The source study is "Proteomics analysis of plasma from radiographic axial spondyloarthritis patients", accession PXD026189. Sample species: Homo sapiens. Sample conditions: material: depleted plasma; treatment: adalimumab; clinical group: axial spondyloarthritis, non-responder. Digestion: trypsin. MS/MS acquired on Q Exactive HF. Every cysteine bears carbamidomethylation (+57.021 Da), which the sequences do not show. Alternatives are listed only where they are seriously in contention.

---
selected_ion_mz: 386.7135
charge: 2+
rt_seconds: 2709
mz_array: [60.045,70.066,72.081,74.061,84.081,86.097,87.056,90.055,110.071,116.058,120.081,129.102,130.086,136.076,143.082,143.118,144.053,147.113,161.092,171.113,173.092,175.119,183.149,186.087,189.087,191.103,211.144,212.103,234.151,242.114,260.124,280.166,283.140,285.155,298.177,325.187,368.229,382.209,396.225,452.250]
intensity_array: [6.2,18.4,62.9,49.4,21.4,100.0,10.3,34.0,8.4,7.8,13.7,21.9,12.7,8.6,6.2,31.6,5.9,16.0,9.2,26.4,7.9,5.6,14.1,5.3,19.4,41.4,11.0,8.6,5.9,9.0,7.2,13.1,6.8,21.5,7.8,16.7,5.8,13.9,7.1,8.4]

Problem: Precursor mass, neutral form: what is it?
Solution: Evaluating 2 × (m/z − 1.00728) gives 771.412 Da.

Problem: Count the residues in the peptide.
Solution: The peptide is 8 residues long.

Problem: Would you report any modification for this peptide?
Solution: No reportable modification.

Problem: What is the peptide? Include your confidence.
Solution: VANPLSTA, 0.98

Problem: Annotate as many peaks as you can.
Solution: 90.06 (y1 +A), 191.10 (y2 +T), 171.11 (b2 +VA), 285.16 (b3 +N), 382.21 (b4 +P), 173.09 (y2-H2O), 260.12 (y3-H2O), 143.12 (a2), 161.09 (internal-ST-CO), 183.15 (internal-PL-CO), 186.09 (internal-AN), 189.09 (internal-ST), 211.14 (internal-PL), 212.10 (internal-NP), 280.17 (internal-PLS-H2O), 283.14 (internal-ANP), 298.18 (internal-PLS), 325.19 (internal-NPL), 396.23 (internal-ANPL), 60.05 (Imm-S), 70.07 (Imm-P), 72.08 (Imm-V), 74.06 (Imm-T), 86.10 (Imm-L/I), 87.06 (Imm-N)

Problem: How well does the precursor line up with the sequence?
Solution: Expected m/z 386.7136; deviation -0.3 ppm.

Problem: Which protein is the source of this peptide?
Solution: Angiotensinogen (AGT, P01019), residues 469 to 476.

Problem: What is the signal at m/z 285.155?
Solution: The signal at m/z 285.155 is annotated b3: the first 3 residues (VAN), charge 1+.